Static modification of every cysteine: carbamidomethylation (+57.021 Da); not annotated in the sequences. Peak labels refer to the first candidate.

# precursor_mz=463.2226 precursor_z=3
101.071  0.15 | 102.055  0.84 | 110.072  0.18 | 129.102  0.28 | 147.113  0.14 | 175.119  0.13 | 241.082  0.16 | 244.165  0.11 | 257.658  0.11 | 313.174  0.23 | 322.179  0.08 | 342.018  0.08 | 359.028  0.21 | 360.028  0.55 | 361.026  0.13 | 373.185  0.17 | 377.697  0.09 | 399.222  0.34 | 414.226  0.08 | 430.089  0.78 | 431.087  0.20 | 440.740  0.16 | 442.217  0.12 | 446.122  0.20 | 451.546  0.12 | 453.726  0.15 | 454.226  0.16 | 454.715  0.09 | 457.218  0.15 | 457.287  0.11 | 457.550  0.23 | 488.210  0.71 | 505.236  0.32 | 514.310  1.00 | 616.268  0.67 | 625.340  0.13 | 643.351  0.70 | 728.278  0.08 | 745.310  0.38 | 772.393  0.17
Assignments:
147.11 → y1 +K
244.17 → y2 +P
457.29 → y4 +GR
514.31 → y5 +G
257.66 → y5(2+)
643.35 → y6 +E
322.18 → y6(2+)
772.39 → y7 +E
373.19 → b3 +RSE
488.21 → b4 +D
616.27 → b5 +Q
745.31 → b6 +E
129.10 → y1-18
625.34 → y6-18
313.17 → y6-18(2+)
377.70 → y7-18(2+)
442.22 → y8-17(2+)
728.28 → b6-17
457.22 → prec-18(3+)
457.55 → prec-17(3+)
101.07 → imm(Q)
102.06 → imm(E)
Proposed peptide: RSEDQEEGGRPK, 0.99
Modified residues: none; Calculated mass: 1386.6488 Da; Mass error: -2.0 ppm; Share of listed intensity explained: 62%; Bonds covered: 8 of 11; Source protein: E3 ubiquitin-protein ligase ZNF598 (ZNF598, Q86UK7); Residues: 363-374; Organism: Homo sapiens

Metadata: The sample is from Homo sapiens. Conditions of this sample: material: glioblastoma cell line cells. Fragmentation = HCD.